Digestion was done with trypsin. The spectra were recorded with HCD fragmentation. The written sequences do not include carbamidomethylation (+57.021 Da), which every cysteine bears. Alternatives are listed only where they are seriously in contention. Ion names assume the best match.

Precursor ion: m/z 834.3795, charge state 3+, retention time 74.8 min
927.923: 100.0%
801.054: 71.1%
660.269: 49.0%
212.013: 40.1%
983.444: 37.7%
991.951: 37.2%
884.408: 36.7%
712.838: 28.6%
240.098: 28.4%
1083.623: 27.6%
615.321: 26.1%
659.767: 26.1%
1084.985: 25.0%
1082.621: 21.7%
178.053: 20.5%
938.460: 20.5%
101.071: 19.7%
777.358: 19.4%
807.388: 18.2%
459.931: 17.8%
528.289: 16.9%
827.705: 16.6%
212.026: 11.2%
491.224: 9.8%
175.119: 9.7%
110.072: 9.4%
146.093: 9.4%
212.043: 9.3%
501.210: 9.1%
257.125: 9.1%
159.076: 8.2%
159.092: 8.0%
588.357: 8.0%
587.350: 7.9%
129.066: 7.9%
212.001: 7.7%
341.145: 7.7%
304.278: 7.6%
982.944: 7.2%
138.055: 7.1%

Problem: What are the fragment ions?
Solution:
ion	m/z
Imm-Q	101.071
Imm-H	110.072
b2	159.076
Imm-W	159.092
y1	175.119
internal GQA	257.125
b5-H2O	501.210
y5	528.289
y6	615.321
y13(2+)	712.838
y14(2+)	777.358
y16(2+)	884.408
y17(2+)	927.923
y8	938.460
y18-H2O(2+)	982.944
y18-NH3(2+)	983.444
y18(2+)	991.951
y19(2+)	1084.985

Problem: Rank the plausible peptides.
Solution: ASSSWQSVN[+0.9840]ESGDQVHWSPGQAR
Confidence: 98%
Could also be: none

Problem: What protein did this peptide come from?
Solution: Discoidin, CUB and LCCL domain-containing protein 1 (DCBLD1, Q8N8Z6), residues 269 to 291.

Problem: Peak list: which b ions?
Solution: b2.